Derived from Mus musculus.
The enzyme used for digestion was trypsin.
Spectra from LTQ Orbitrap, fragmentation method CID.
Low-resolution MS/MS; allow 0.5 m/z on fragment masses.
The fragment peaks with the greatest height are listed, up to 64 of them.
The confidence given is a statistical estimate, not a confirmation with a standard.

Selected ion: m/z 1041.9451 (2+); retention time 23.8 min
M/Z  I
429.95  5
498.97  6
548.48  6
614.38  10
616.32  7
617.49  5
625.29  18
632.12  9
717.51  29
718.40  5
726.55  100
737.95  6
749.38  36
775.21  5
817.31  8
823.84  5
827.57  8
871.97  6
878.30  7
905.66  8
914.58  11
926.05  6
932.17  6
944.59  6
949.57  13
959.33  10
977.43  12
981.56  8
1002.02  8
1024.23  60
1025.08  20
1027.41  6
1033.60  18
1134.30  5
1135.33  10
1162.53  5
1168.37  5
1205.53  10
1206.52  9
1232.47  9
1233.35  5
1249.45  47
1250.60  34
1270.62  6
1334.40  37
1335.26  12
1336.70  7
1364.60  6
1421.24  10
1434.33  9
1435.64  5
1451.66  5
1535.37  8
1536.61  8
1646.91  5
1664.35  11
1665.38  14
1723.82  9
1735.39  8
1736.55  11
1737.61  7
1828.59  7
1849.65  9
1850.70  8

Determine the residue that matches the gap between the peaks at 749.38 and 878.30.
The step is 128.92; glutamate (E) has residue mass 129.04 and matches it.

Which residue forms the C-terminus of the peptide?
K (lysine).

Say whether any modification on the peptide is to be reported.
Yes; acetylation on the N-terminus.

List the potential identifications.
[Acetyl]-AAASSSDSDSGRAESNEANSK
Posterior probability: 99%

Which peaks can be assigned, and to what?
m/z 749.38: y7
m/z 878.30: y8
m/z 1162.53: y11
m/z 1249.45: y12
m/z 625.29: y12++
m/z 1364.60: y13
m/z 1451.66: y14
m/z 726.55: y14++
m/z 827.57: y16++
m/z 914.58: y18++
m/z 429.95: b5
m/z 632.12: b7
m/z 1134.30: b12
m/z 1205.53: b13
m/z 1334.40: b14
m/z 1421.24: b15
m/z 1535.37: b16
m/z 1664.35: b17
m/z 1735.39: b18
m/z 1849.65: b19
m/z 932.17: y9-NH3
m/z 1232.47: y12-NH3
m/z 616.32: y12-H2O++
m/z 498.97: b6-H2O
m/z 949.57: y9 or y19++
m/z 1206.52: b13 M+1
m/z 1233.35: y12-NH3 M+1
m/z 1250.60: y12 M+1
m/z 1335.26: b14 M+1
m/z 1665.38: b17 M+1
m/z 1736.55: b18 M+1
m/z 1850.70: b19 M+1

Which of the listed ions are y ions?
y7, y8, y11, y12, y13, y14, y16 and y18.

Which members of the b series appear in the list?
b5, b7, b12, b13, b14, b15, b16, b17, b18 and b19.

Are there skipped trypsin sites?
Number missed: 1, directly after R12.